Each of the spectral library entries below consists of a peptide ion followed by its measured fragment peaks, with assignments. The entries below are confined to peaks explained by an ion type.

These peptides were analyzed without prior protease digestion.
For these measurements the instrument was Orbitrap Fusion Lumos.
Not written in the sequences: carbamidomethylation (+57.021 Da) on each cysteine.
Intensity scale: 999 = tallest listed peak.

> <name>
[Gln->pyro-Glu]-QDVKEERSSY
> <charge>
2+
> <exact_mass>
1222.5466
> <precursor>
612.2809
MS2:
[1223.546,999] = p
[770.329,187] = y6
[898.423,170] = y7
[997.491,115] = y8
[641.287,71] = y5
[1042.477,35] = b9
[583.271,23] = b5
[512.246,22] = y4
[441.201,19] = y7-NH3++
[752.320,19] = y6-H2O
[1014.483,16] = a9
[182.081,10] = y1
END
ID confidence: very high, 99%